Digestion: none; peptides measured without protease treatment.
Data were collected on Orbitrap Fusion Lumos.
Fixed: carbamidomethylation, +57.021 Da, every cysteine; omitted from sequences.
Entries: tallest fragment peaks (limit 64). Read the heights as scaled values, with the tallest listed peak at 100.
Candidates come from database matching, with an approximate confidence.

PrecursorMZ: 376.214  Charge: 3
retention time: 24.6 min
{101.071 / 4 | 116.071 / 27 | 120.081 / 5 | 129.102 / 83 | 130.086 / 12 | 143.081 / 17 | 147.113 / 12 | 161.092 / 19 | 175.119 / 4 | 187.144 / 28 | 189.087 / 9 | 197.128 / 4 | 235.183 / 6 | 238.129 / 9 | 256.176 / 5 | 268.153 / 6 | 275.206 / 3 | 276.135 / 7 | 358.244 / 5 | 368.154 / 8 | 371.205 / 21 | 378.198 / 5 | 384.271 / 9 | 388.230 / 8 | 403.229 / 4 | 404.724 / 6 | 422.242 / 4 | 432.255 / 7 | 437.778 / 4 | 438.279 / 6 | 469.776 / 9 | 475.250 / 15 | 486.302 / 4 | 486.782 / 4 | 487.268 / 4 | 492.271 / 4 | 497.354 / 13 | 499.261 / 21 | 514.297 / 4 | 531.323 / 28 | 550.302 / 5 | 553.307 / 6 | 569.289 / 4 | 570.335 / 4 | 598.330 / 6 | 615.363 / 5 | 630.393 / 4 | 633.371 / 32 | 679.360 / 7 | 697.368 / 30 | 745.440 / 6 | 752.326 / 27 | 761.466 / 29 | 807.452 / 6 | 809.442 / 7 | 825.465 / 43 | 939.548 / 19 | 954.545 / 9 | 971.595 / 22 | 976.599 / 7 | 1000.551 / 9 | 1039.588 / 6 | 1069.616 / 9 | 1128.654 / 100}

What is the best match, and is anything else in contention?
* STIKFQM[+15.9949]KK [99%]

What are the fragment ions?
imm(Q) at 101.071 | imm(F) at 120.081 | y1-H2O at 129.102 | y1-NH3 at 130.086 | y1 at 147.113 | a2 at 161.092 | b2 at 189.087 | y2 at 275.206 | y3-CH4SO at 358.244 | y6-NH3(2+) at 404.724 | y3 at 422.242 | y7-CH4SO(2+) at 437.778 | y7(2+) at 469.776 | y4-CH4SO at 486.302 | y4 at 550.302 | y5-CH4SO at 633.371 | y5 at 697.368 | y6-CH4SO at 761.466 | y6 at 825.465 | y8 at 1039.588